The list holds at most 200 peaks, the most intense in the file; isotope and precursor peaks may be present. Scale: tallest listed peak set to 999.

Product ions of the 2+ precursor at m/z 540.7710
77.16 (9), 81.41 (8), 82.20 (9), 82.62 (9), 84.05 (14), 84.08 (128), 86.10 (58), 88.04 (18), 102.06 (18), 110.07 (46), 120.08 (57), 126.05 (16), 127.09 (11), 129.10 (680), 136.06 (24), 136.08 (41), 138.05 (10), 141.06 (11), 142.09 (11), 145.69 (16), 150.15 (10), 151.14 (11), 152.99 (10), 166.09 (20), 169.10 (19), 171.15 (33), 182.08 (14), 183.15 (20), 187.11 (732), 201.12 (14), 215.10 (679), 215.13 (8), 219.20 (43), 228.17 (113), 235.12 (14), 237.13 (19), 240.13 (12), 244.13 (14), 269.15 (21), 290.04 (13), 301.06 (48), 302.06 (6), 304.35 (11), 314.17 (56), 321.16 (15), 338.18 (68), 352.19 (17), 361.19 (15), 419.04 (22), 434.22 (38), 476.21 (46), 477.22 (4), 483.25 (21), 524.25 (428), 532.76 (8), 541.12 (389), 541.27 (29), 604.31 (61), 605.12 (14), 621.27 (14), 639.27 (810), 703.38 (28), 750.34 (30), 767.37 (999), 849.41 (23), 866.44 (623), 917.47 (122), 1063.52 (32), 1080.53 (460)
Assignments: 182.08 = y1, 338.18 = y2, 524.25 = y4, 639.27 = y5, 767.37 = y6, 866.44 = y7, 483.25 = y8²⁺, 215.10 = b2, 314.17 = b3, 321.16 = y2-NH3, 621.27 = y5-H2O, 750.34 = y6-NH3, 849.41 = y7-NH3, 88.04 = a1, 187.11 = a2, 1080.53 = p, 228.17 = internal VK, 244.13 = internal KD, 84.05 = immonium E-H2O, 84.08 = immonium K-NH3, 102.06 = immonium E, 136.08 = immonium Y
Likeliest peptide: DVVKDGERY
Estimated confidence: secure, 99%
Could also be: none
Mods: none
Chemical formula: C46H73N13O17
Share of listed intensity explained: 71%
Source protein: Inositol-trisphosphate 3-kinase B (ITPKB, P27987)
Location: 718-726

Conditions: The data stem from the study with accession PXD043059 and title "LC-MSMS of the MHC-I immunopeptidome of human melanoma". Sample species: Homo sapiens. Sample conditions: extract: MHC class I immunoprecipitated peptides. Sample preparation did not include digestion with a protease. The data come from orbitrap.